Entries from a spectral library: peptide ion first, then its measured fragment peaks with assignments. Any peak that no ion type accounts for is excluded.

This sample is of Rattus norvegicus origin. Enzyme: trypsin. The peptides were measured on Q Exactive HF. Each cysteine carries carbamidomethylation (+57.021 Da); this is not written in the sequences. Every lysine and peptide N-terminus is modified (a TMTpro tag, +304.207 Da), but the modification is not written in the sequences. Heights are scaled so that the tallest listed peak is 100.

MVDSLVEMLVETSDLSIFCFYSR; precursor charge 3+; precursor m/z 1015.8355
120.081 2 [F immonium]
175.119 5 [y1]
185.165 2 [int LV-CO]
201.123 2 [int SL]
213.160 2 [int LV]
217.137 1 [int ML-CO]
229.118 11 [int VE]
233.095 1 [int EM-CO]
245.132 1 [int ML]
261.090 2 [int EM]
262.151 6 [y2]
280.111 1 [int FC-CO]
304.114 1 [int TSD]
308.106 3 [int FC]
342.203 1 [int LVE]
374.175 1 [int EML]
425.214 6 [y3]
436.254 4 [b1]
455.174 2 [int FCF]
535.323 3 [b2]
572.282 7 [y4]
650.350 8 [b3]
715.284 2 [y5-NH3]
719.371 10 [b4-H2O]
732.312 13 [y5]
737.382 25 [b4]
822.471 6 [a5]
832.455 17 [b5-H2O]
850.465 79 [b5]
862.357 1 [y6-NH3]
879.381 30 [y6]
949.534 71 [b6]
992.465 14 [y7]
1050.580 1 [a7]
1078.577 100 [b7]
1079.496 29 [y8]
1192.582 22 [y9]
1209.617 38 [b8]
1307.609 15 [y10]
1322.701 20 [b9]
1376.629 2 [y11-H2O]
1394.641 20 [y11]
1421.769 9 [b10]
1477.673 2 [y12-H2O]
1495.688 20 [y12]
1550.815 2 [b11]
1606.722 5 [y13-H2O]
1624.731 19 [y13]
1705.788 2 [y14-H2O]
1723.802 11 [y14]
1836.882 2 [y15]
Chance of being right: 99%

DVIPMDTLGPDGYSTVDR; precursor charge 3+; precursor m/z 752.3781
136.076 3 [Y immonium]
175.119 13 [y1]
201.105 5 [int PM-CO]
213.087 3 [int PD]
229.100 4 [int PM]
270.108 5 [int GPD]
305.214 7 [intact tag]
344.127 20 [int PMD]
420.241 13 [b1]
445.174 6 [int PMDT]
490.262 3 [y4]
491.315 4 [a2]
519.310 36 [b2]
577.294 12 [y5]
604.399 8 [a3]
632.394 100 [b3]
729.446 2 [b4]
740.358 5 [y6]
797.379 33 [y7]
860.487 6 [b5]
912.406 15 [y8]
975.514 11 [b6]
991.444 3 [y9-H2O]
1009.459 33 [y9]
1048.469 3 [y10-H2O]
1049.459 2 [y10-NH3]
1058.551 8 [b7-H2O]
1066.480 47 [y10]
1076.562 8 [b7]
1179.564 5 [y11]
1280.613 2 [y12]
Chance of being right: 99%